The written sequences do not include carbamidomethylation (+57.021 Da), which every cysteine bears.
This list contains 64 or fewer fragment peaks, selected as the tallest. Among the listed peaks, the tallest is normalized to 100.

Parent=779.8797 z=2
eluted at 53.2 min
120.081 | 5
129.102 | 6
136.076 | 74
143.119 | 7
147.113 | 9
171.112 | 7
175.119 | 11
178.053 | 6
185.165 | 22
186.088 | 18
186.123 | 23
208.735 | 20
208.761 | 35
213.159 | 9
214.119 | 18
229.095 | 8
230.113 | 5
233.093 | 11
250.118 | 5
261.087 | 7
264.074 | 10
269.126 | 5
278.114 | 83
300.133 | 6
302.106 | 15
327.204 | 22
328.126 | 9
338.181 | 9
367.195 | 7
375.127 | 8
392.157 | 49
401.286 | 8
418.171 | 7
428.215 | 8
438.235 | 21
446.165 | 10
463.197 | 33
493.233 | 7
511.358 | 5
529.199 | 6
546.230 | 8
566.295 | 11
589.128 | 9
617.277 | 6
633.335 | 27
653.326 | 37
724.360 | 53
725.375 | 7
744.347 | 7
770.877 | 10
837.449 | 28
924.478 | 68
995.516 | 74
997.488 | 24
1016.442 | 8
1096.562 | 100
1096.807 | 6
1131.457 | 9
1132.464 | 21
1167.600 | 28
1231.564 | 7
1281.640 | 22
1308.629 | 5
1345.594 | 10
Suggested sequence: YNNATASLASQAGYK
Certainty: very strong
Modified residues: none; Intensity explained: 65%; Bonds covered: 12 of 14; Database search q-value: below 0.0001; Taxon: Liquorilactobacillus hordei; Observed mass: 1557.745 Da; Residues the ladder does not order: Y1-N2, G13-Y14
Ions assigned:
120.081 | 5 ?
129.102 | 6 y1-H2O
136.076 | 74 Y immonium
143.119 | 7 ?
147.113 | 9 y1
171.112 | 7 ?
175.119 | 11 ?
178.053 | 6 ?
185.165 | 22 ?
186.088 | 18 int(NA)
186.123 | 23 ?
208.735 | 20 ?
208.761 | 35 ?
213.159 | 9 ?
214.119 | 18 ?
229.095 | 8 int(NN)
230.113 | 5 ?
233.093 | 11 ?
250.118 | 5 a2
261.087 | 7 b2-NH3
264.074 | 10 ?
269.126 | 5 ?
278.114 | 83 b2
300.133 | 6 int(NNA)
302.106 | 15 ?
327.204 | 22 ?
328.126 | 9 ?
338.181 | 9 ?
367.195 | 7 y3
375.127 | 8 b3-NH3
392.157 | 49 b3
401.286 | 8 ?
418.171 | 7 ?
428.215 | 8 ?
438.235 | 21 y4
446.165 | 10 b4-NH3
463.197 | 33 b4
493.233 | 7 ?
511.358 | 5 ?
529.199 | 6 ?
546.230 | 8 b5-H2O
566.295 | 11 y5
589.128 | 9 ?
617.277 | 6 ?
633.335 | 27 ?
653.326 | 37 y6
724.360 | 53 y7
725.375 | 7 ?
744.347 | 7 ?
770.877 | 10 parent-H2O++
837.449 | 28 y8
924.478 | 68 y9
995.516 | 74 y10
997.488 | 24 ?
1016.442 | 8 ?
1096.562 | 100 y11
1096.807 | 6 ?
1131.457 | 9 ?
1132.464 | 21 ?
1167.600 | 28 y12
1231.564 | 7 b13-H2O
1281.640 | 22 y13
1308.629 | 5 ?
1345.594 | 10 ?

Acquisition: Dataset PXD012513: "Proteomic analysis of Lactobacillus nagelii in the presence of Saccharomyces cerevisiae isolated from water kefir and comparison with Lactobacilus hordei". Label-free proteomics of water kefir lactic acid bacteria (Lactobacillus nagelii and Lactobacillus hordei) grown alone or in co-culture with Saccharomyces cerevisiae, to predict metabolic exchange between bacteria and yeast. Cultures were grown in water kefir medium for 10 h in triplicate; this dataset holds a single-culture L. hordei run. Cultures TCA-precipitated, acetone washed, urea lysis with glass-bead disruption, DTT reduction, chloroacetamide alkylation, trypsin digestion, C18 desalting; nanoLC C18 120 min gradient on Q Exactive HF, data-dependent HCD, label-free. Sample conditions: organism: Liquorilactobacillus hordei; strain: TMW 1.1822; material: whole culture cells; treatment: none (single culture); time: 10 hour; medium: water kefir medium. The protein sample was treated with trypsin for digestion. The peptide ions were fragmented by HCD; the mass spectrometer was Q Exactive HF.